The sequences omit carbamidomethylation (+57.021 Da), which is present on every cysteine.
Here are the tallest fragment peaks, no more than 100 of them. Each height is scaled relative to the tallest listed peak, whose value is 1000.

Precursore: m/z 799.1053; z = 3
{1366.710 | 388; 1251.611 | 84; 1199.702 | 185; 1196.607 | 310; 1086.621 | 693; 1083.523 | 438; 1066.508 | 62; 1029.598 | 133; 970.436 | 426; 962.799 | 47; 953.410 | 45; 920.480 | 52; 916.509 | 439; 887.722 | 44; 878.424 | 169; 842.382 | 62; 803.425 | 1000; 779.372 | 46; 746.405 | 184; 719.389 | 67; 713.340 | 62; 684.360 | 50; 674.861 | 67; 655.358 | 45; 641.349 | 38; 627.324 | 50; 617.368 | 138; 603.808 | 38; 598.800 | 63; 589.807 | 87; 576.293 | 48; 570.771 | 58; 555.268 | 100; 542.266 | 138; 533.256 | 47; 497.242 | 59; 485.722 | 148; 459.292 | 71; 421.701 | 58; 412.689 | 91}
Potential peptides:
1) GHNFVGTEQILLGLIGEGTGIAAK, almost certain
Chemical formula: C107H175N29O33
Monoisotopic mass: 2394.2907 Da
Explained intensity: 87%
Backbone bonds with an ion: 13 of 23
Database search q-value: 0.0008
Measured neutral mass: 2394.294 Da
Cleavage: one end was not made by the enzyme
Order not shown by the fragments: G1-V5, G6-T7, G18-T19, G20-K24
Peak assignments: b8-18^2 at 412.689 | b8^2 at 421.701 | y5 at 459.292 | b9^2 at 485.722 | b10-18^2 at 533.256 | b10^2 at 542.266 | b5 at 555.268 | b11-18^2 at 589.807 | b11^2 at 598.800 | y7 at 617.368 | b12^2 at 655.358 | b13-18^2 at 674.861 | b7 at 713.340 | y8 at 746.405 | y9 at 803.425 | b8 at 842.382 | y10 at 916.509 | b9-17 at 953.410 | b9 at 970.436 | y11 at 1029.598 | b10-17 at 1066.508 | b10 at 1083.523 | y12 at 1086.621 | b11 at 1196.607 | y13 at 1199.702 | b13 at 1366.710

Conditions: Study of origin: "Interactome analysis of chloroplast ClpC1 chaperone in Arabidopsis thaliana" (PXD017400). Sample species: Arabidopsis thaliana. Conditions of this sample: material: rosette leaf, StrepTactin affinity eluate. Peptides were produced with trypsin as the protease. Run on Q Exactive.